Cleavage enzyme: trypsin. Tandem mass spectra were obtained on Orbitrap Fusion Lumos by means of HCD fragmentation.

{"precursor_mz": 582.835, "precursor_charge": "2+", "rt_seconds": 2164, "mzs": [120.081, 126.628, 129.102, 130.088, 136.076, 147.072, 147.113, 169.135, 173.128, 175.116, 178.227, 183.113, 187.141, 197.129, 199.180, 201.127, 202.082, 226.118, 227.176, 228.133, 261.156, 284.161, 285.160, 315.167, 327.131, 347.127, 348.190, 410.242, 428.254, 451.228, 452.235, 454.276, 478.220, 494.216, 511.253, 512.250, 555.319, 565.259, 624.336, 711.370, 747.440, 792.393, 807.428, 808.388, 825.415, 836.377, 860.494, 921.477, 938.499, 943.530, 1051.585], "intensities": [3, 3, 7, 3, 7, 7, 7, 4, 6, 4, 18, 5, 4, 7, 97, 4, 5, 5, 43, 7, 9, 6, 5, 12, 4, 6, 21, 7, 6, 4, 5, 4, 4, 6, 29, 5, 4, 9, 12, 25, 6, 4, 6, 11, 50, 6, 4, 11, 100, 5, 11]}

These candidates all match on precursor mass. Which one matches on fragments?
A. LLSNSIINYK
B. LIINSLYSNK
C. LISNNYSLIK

The answer is B, LIINSLYSNK.

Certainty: 99%
Fragment ions: 147.113 is y1 | 261.156 is y2 | 348.190 is y3 | 511.253 is y4 | 624.336 is y5 | 711.370 is y6 | 825.415 is y7 | 938.499 is y8 | 1051.585 is y9 | 227.176 is b2 | 129.102 is y1-H2O | 130.088 is y1-NH3 | 808.388 is y7-NH3 | 921.477 is y8-NH3 | 199.180 is a2 | 202.082 is NS internal | 228.133 is IN internal | 315.167 is INS internal | 428.254 is IINS internal | 136.076 is Y immonium